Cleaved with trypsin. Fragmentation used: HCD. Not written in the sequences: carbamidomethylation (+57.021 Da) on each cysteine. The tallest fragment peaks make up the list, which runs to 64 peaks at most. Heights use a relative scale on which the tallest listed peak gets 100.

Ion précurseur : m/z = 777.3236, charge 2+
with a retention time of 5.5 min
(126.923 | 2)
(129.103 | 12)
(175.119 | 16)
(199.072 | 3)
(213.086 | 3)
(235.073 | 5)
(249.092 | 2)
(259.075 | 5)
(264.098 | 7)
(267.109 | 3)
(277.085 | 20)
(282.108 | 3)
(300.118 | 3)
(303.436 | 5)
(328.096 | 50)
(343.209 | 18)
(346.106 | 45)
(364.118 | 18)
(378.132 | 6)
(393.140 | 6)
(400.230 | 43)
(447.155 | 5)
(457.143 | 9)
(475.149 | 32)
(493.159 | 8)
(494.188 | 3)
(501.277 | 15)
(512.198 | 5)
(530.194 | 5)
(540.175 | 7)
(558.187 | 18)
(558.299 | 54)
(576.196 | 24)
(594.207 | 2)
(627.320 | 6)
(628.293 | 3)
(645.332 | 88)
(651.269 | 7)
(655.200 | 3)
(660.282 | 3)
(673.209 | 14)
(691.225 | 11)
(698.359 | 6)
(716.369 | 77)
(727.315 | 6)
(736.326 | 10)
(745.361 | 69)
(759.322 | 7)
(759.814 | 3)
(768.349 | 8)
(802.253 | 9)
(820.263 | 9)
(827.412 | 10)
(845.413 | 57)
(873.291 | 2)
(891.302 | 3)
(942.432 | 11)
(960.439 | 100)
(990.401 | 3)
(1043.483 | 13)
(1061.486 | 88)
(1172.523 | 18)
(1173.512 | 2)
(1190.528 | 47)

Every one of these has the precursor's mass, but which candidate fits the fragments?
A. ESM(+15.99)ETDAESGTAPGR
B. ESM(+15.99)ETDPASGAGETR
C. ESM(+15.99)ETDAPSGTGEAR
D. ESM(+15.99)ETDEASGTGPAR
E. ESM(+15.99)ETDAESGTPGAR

D = ESM(+15.99)ETDEASGTGPAR. Match counts for b and y ions: 12 for A, 8 for B, 8 for C, 14 for D and 12 for E.

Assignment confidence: 99%
Fragment matches: y1 +R at 175.119, y3 +PA at 343.209, y4 +G at 400.230, y5 +T at 501.277, y6 +G at 558.299, y7 +S at 645.332, y8 +A at 716.369, y9 +E at 845.413, y10 +D at 960.439, y11 +T at 1061.486, y12 +E at 1190.528, b3 +ESM(+15.99) at 364.118, b4 +E at 493.159, b5 +T at 594.207, y7-H2O at 627.320, y8-H2O at 698.359, y10-H2O at 942.432, y11-H2O at 1043.483, y12-H2O at 1172.523, y12-NH3 at 1173.512, y13-H2O++ at 660.282, b2-H2O at 199.072, b3-CH4SO at 300.118, b3-H2O at 346.106, b4-H2O at 475.149, b5-H2O at 576.196, b6-H2O at 691.225, b7-H2O at 820.263, b8-H2O at 891.302, int SM(+15.99) at 235.073, int M(+15.99)E-CO at 249.092, int M(+15.99)E-H2O at 259.075, int M(+15.99)E at 277.085, int M(+15.99)ET at 378.132